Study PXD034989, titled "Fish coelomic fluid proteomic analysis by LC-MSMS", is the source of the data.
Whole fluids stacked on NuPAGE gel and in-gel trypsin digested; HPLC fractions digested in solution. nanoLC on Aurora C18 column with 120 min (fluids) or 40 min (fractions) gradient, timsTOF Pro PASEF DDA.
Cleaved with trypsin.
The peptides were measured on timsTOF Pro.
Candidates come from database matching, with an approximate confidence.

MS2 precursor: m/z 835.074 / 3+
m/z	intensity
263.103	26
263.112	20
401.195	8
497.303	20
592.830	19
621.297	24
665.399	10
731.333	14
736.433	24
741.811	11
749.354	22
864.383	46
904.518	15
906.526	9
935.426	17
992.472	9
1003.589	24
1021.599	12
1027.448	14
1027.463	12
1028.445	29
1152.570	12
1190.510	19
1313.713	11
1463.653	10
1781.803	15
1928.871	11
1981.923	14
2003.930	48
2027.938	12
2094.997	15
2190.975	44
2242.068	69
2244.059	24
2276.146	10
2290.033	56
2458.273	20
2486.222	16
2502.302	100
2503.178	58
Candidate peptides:
- VGVLQPAAVSVYEYYDQTNC[Carbamidomethyl]VK (very likely, 90%)
PTMs: carbamidomethylation on C20; Calculated mass: 2502.2101 Da; Bond coverage: 9 of 21; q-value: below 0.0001; Measured neutral mass: 2502.200 Da
Assigned peaks:
263.103	26	unassigned
263.112	20	unassigned
401.195	8	unassigned
497.303	20	b5
592.830	19	unassigned
621.297	24	y5
665.399	10	b7
731.333	14	unassigned
736.433	24	b8
741.811	11	y11++
749.354	22	y6
864.383	46	y7
904.518	15	b10-H2O
906.526	9	unassigned
935.426	17	unassigned
992.472	9	unassigned
1003.589	24	b11-H2O
1021.599	12	b11
1027.448	14	y8
1027.463	12	unassigned
1028.445	29	unassigned
1152.570	12	unassigned
1190.510	19	y9
1313.713	11	b13
1463.653	10	unassigned
1781.803	15	unassigned
1928.871	11	unassigned
1981.923	14	unassigned
2003.930	48	unassigned
2027.938	12	unassigned
2094.997	15	unassigned
2190.975	44	unassigned
2242.068	69	unassigned
2244.059	24	unassigned
2276.146	10	unassigned
2290.033	56	unassigned
2458.273	20	unassigned
2486.222	16	unassigned
2502.302	100	unassigned
2503.178	58	unassigned